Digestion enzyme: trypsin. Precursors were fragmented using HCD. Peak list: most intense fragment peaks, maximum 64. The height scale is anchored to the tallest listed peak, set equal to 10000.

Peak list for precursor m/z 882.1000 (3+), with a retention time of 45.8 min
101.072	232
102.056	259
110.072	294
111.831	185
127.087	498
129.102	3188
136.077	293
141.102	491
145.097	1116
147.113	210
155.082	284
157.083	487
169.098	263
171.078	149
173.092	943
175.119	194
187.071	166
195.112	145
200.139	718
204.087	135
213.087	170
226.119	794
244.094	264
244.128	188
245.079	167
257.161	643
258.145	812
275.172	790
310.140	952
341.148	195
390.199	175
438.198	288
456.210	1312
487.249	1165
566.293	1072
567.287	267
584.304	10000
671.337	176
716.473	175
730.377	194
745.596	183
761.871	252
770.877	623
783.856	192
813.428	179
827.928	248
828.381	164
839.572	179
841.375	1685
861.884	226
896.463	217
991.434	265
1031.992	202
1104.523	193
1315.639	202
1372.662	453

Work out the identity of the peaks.
* 584.304 = y5
* 129.102 = y1-H2O
* 487.249 = y4
* 145.097 = a2
* 566.293 = y5-H2O
* 310.140 = int. DPP
* 173.092 = b2
* 258.145 = y2-NH3
* 226.119 = b3-H2O
* 275.172 = y2
* 200.139 = int. AK
* 257.161 = y2-H2O
* 770.877 = b16²⁺
* 141.102 = int. PA-CO
* 1372.662 = b14
* 136.077 = Imm-Y
* 438.198 = int. PPDQ
* 155.082 = b2-H2O
* 567.287 = y5-NH3
* 991.434 = y8
* 244.094 = int. DQ
* 169.098 = int. PA
* 102.056 = Imm-E
* 761.871 = b16-H2O²⁺
* 101.072 = Imm-Q
* 147.113 = y1
* 1315.639 = b13
* 341.148 = int. PDQ
* 730.377 = b7
* 1104.523 = y9
* 244.128 = b3
* 390.199 = y3
* 213.087 = int. DP
* 245.079 = int. ED
* 187.071 = int. GE
* 828.381 = y7
* 195.112 = int. PP

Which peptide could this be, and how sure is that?
TAAKKN(+0.98)DKEAAGEGPALYEDPPDQK
Estimated confidence: 0.99

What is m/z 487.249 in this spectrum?
The annotation at m/z 487.249 is y4, which stands for the last 4 residues (PDQK), charge 1+.